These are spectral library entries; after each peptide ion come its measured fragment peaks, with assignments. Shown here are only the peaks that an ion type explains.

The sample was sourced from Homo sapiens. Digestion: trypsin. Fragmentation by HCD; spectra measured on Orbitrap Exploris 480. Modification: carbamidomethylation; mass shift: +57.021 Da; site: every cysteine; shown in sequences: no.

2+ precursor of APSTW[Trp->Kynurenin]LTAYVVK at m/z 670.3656
- mz=129.1023; height=26; ion=y1-18
- mz=130.0863; height=34; ion=y1-17
- mz=136.0758; height=30; ion=Imm-Y
- mz=141.1024; height=59; ion=a2
- mz=147.1128; height=57; ion=y1
- mz=169.0972; height=52; ion=b2
- mz=246.1815; height=32; ion=y2
- mz=256.1290; height=27; ion=b3
- mz=508.3123; height=25; ion=y4
- mz=634.8483; height=91; ion=y11^2
- mz=661.3602; height=30; ion=parent-18^2
- mz=680.3975; height=52; ion=y6
- mz=743.3734; height=20; ion=b7-18
- mz=793.4818; height=46; ion=y7
- mz=983.5558; height=68; ion=y8
- mz=1084.6045; height=45; ion=y9
- mz=1171.6361; height=100; ion=y10
Probability: 90%

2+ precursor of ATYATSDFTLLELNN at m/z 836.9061
- mz=133.0606; height=35; ion=y1
- mz=136.0755; height=41; ion=Imm-Y
- mz=145.0970; height=9; ion=a2
- mz=173.0919; height=14; ion=b2
- mz=215.1389; height=10; ion=internal TL
- mz=225.1231; height=8; ion=internal LE-18
- mz=228.1340; height=33; ion=internal LN
- mz=229.0929; height=13; ion=y2-18
- mz=230.0769; height=49; ion=y2-17
- mz=243.1336; height=22; ion=internal LE
- mz=247.1034; height=100; ion=y2
- mz=318.1445; height=43; ion=b3-18
- mz=336.1552; height=23; ion=b3
- mz=339.1658; height=13; ion=internal ELN-18
- mz=343.1608; height=22; ion=y3-17
- mz=356.2178; height=11; ion=internal LLE
- mz=357.1769; height=8; ion=internal ELN
- mz=360.1873; height=35; ion=y3
- mz=407.1919; height=15; ion=b4
- mz=471.2210; height=7; ion=y4-18
- mz=489.2299; height=16; ion=y4
- mz=508.2391; height=10; ion=b5
- mz=585.2856; height=7; ion=y5-17
- mz=602.3127; height=14; ion=y5
- mz=710.2983; height=7; ion=b7
- mz=839.3552; height=10; ion=b8-18
- mz=857.3649; height=8; ion=b8
- mz=940.4032; height=23; ion=b9-18
- mz=958.4142; height=15; ion=b9
- mz=1053.4866; height=34; ion=b10-18
- mz=1071.4978; height=17; ion=b10
- mz=1166.5707; height=11; ion=b11-18
- mz=1184.5828; height=9; ion=b11
Probability: 99%